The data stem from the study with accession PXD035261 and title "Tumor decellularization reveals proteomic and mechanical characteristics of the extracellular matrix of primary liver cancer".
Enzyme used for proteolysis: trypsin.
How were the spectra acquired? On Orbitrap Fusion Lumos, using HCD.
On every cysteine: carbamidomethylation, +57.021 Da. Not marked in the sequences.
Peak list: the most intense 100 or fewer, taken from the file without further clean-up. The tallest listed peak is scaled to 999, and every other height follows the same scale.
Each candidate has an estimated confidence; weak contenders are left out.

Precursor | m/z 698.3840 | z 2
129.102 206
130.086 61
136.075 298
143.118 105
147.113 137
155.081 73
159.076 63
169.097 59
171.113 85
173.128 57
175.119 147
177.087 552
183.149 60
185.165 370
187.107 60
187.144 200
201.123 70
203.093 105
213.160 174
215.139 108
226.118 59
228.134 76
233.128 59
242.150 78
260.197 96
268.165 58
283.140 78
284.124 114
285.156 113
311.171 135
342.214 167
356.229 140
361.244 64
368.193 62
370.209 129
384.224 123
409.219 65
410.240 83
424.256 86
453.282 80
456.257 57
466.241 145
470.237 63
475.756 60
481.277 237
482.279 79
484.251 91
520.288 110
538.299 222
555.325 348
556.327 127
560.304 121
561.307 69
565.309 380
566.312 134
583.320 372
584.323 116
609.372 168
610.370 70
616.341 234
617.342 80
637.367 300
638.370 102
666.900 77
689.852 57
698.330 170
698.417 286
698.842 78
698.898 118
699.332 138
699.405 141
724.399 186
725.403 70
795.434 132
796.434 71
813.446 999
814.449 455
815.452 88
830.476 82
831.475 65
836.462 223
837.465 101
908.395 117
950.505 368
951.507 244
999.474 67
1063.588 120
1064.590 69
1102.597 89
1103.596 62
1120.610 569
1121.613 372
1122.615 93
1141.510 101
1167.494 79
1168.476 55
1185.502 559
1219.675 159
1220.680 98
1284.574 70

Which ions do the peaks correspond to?
y2-H2O at 159.076 | y2 at 177.087 | GLG internal at 228.134 | AGL internal at 242.150 | GLGG internal at 285.156 | GGVP internal at 311.171 | a5 at 342.214 | PGVGG internal at 368.193 | b5 at 370.209 | b6-H2O at 409.219 | a7 at 456.257 | b7-H2O at 466.241 | PGVGGL internal at 481.277 | PGVGGL internal isotope at 482.279 | b7 at 484.251 | a8 at 555.325 | a8 isotope at 556.327 | y7 at 560.304 | y7 isotope at 561.307 | b8-H2O at 565.309 | b8-H2O isotope at 566.312 | b8 at 583.320 | b8 isotope at 584.323 | y10-H2O at 795.434 | y10-H2O isotope at 796.434 | y10 at 813.446 | y10 isotope at 814.449 | y10 2nd isotope at 815.452 | b11 at 836.462 | b11 isotope at 837.465 | b13 at 950.505 | b13 isotope at 951.507 | b14 at 1063.588 | b14 isotope at 1064.590 | b15-H2O at 1102.597 | b15-H2O isotope at 1103.596 | b15 at 1120.610 | b15 isotope at 1121.613 | b15 2nd isotope at 1122.615 | b16 at 1219.675 | b16 isotope at 1220.680

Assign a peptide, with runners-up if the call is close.
- AGAGLGGVPGVGGLGVSA (0.99)

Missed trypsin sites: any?
Zero.

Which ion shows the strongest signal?
The ion at m/z 813.446 is y10, corresponding to the last 10 residues (PGVGGLGVSA), charge 1+.